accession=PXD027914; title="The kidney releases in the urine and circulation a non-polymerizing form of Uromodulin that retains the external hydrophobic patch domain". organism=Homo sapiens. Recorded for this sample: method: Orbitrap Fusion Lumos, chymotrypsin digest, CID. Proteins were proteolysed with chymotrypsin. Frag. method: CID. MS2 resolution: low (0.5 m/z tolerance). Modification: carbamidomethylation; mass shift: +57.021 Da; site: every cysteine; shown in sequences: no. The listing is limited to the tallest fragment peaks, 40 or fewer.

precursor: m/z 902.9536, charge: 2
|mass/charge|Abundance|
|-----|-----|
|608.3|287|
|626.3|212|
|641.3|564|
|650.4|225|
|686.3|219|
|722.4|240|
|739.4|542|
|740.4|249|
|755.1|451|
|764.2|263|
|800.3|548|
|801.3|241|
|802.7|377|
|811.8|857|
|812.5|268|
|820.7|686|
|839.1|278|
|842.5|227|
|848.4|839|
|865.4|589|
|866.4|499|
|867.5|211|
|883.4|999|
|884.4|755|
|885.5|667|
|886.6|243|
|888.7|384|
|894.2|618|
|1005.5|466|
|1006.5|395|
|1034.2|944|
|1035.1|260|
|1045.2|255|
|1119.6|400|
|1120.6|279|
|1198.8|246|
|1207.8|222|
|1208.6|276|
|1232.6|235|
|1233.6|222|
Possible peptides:
1. STPASEINTPAQISELF, highly likely, 90%
PTMs: none; Matched intensity: 27%; Backbone bonds with an ion: 4 of 16; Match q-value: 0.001; Protein: Aminopeptidase N (ANPEP, P15144); Species: Homo sapiens; Observed mass: 1803.893 Da
Assigned peaks: 883.4 -> b9-H2O; 894.2 -> p-H2O++; 800.3 -> b8; 1005.5 -> y9; 1119.6 -> y10; 608.3 -> y5; 1120.6 -> y10 13C; 801.3 -> b8 13C; 1232.6 -> y11; 1233.6 -> y11 13C; 686.3 -> b7